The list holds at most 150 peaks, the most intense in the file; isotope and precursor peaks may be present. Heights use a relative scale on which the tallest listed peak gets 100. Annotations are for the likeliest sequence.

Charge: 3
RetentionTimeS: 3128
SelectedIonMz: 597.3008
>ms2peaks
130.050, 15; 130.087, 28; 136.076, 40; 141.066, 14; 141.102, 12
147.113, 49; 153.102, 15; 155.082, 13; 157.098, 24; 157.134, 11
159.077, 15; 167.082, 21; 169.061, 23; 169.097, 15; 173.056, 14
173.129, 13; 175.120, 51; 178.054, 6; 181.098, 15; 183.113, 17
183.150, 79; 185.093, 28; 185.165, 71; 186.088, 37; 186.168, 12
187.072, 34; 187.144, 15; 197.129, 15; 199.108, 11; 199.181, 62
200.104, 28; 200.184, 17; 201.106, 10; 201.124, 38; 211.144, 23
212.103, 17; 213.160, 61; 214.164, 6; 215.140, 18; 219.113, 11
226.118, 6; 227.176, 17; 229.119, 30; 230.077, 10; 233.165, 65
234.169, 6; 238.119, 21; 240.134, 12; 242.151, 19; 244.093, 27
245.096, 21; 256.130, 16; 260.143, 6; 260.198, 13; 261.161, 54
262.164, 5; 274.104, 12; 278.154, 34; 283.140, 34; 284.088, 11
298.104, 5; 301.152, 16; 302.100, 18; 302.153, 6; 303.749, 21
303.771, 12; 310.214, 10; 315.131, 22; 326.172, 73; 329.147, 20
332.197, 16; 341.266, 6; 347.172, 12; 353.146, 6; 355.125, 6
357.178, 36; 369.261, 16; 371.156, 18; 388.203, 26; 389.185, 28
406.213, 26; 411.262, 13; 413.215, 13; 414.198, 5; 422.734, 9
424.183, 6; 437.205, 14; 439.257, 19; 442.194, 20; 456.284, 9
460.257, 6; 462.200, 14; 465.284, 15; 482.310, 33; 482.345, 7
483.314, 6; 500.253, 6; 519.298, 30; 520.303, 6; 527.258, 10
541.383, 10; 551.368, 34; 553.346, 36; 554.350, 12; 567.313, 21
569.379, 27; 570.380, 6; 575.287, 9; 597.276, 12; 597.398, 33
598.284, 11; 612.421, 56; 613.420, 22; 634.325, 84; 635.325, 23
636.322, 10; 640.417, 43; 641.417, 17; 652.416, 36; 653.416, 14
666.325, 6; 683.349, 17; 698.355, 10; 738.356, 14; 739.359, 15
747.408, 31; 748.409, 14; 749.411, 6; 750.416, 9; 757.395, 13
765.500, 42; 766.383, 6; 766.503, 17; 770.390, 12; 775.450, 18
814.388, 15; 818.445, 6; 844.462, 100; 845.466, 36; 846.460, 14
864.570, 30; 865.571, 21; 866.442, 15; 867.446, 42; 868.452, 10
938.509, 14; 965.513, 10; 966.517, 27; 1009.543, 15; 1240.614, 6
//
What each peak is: 844.462: y7, 634.325: y5, 326.172: PID internal, 233.165: a2, 261.161: b2, 147.113: y1, 357.178: DIQ internal, 845.466: y7 isotope, 283.140: GQP internal, 278.154: y2, 747.408: y6, 519.298: y4, 130.087: y1-NH3, 389.185: y3-NH3, 244.093: GEG internal, 388.203: y3-H2O, 406.213: y3, 635.325: y5 isotope, 315.131: AQD internal, 567.313: PIDIQ internal, 439.257: PIDI internal, 302.100: DGE internal, 332.197: b3, 748.409: y6 isotope, 462.200: FAQD internal, 347.172: FAQ internal, 284.088: DGE-H2O internal, 698.355: PIDIQM internal, 422.734: y7²⁺, 575.287: b5, 749.411: y6 2nd isotope, 520.303: y4 isotope, 234.169: a2 isotope, 460.257: b4, 260.143: y2-H2O, 262.164: b2 isotope
Top hit: IFAQDGEGQPIDIQMK (very high)
Monoisotopic mass: 1788.8716 Da | Error: +5.0 ppm | Cleavages seen: 11 of 15 | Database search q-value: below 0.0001 | Organism: Equus caballus | Residues the ladder does not order: I1-F2, G6-Q9
Likely co-fragmented peptide: GDGVVLVAPPLR [z=2] - 173.056: b2, 175.120: y1, 230.077: b3, 329.147: b4, 482.310: y4, 553.346: y5, 652.416: y6, 765.500: y7, 864.570: y8

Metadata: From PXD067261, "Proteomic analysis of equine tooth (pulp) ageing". The sample is from Equus caballus. Label-free proteomics of horse cheek tooth dental pulp to characterise protein changes with ageing and dental disease. Teeth came from mature adult, old healthy and diseased (apical infection) horses, with old healthy teeth as age-matched controls for disease. Experimental condition: material: dental pulp of cheek tooth; extract: guanidine hydrochloride extract. Proteolysis was carried out with trypsin. Spectra were acquired on Q Exactive HF.